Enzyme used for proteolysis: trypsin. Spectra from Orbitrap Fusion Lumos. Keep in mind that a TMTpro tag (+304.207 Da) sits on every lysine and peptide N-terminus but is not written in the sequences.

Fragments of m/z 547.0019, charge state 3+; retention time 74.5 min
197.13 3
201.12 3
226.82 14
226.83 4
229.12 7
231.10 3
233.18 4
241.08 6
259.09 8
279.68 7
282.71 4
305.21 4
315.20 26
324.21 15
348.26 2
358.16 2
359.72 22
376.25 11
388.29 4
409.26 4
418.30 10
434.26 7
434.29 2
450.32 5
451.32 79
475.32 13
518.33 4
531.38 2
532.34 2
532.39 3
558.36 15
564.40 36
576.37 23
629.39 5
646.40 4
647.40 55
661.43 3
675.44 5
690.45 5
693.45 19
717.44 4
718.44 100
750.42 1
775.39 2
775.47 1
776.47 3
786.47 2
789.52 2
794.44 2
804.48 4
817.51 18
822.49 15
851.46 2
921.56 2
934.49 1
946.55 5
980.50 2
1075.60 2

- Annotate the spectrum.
  int(VT) (201.12) | int(VE) (229.12) | int(EE-CO) (231.10) | int(EE-H2O) (241.08) | int(EE) (259.09) | y2++ (282.71) | tag ion (305.21) | a1 (348.26) | int(VEE) (358.16) | b1 (376.25) | y1-NH3 (434.29) | y1 (451.32) | b2 (475.32) | b3-H2O (558.36) | y2 (564.40) | b3 (576.37) | b4-H2O (629.39) | b4 (647.40) | y3-H2O (675.44) | a5 (690.45) | y3 (693.45) | b5 (718.44) | a6 (789.52) | y4-H2O (804.48) | b6 (817.51) | y4 (822.49) | y5 (921.56) | b7 (946.55) | b8 (1075.60)

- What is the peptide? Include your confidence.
  AVTAAVEELK, 0.99

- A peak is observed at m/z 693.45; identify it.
  m/z 693.45, ion y3, the last 3 residues (ELK), charge 1+.